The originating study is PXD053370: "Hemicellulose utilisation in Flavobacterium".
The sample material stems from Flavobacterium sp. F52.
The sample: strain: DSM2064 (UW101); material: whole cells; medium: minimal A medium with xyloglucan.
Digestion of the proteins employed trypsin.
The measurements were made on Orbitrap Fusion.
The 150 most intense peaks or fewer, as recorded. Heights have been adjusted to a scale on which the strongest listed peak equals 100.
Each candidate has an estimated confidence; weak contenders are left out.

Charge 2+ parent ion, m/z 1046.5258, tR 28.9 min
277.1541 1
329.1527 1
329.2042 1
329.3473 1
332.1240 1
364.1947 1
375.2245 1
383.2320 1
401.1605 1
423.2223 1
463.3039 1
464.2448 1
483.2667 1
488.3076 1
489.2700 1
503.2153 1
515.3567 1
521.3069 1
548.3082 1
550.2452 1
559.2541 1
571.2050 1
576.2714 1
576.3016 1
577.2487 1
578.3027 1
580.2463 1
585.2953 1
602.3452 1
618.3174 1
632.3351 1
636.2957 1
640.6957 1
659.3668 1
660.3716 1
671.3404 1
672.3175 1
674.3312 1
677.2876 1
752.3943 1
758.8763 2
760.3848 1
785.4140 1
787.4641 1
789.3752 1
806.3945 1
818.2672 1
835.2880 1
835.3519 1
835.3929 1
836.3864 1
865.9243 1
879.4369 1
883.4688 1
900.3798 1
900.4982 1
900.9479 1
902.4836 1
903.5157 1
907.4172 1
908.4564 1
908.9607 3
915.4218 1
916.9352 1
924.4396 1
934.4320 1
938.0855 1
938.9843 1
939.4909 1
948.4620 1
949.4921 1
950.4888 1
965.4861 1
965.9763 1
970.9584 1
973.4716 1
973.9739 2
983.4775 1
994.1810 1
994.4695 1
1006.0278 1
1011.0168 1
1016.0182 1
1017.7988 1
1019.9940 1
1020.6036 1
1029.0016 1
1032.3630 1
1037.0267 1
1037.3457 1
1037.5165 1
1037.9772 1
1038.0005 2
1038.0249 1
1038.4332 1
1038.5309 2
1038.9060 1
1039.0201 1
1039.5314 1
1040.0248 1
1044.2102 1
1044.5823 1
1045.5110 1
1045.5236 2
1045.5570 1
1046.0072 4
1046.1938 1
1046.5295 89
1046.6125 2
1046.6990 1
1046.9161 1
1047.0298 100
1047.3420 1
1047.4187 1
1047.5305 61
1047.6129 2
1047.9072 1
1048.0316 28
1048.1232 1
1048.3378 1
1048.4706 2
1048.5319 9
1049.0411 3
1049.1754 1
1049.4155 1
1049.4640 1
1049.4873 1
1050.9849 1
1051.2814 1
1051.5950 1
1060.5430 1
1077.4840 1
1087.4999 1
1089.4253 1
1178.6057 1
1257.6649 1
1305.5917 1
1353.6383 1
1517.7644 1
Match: YIGELSGDLQNDKGNLEVK
Estimated confidence: near certain
Could also be: -
PTMs: none | Formula: C90H146N24O33 | Error: -5.4 ppm | Explained intensity: 29% | Bonds covered: 11 of 18 | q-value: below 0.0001 | Stretches of unproven order: Y1-I2, G3-L5, S6-D8, Q10-N11, E17-V18
Explained peaks: {"375.2245": "y3", "488.3076": "y4", "602.3452": "y5", "659.3668": "y6", "787.4641": "y7", "902.4836": "y8", "1257.6649": "y11", "758.8763": "y14^2+", "908.4564": "y17^2+", "277.1541": "b2", "576.3016": "b5", "835.3929": "b8", "948.4620": "b9", "1305.5917": "b12", "973.4716": "b18^2+", "915.4218": "b17-NH3^2+", "548.3082": "a5", "1037.5165": "parent-H2O^2+", "1038.0005": "parent-NH3^2+", "1046.5295": "parent^2+", "660.3716": "y6 isotope", "1038.0249": "parent-H2O^2+ isotope", "1038.5309": "parent-H2O^2+ 2nd isotope"}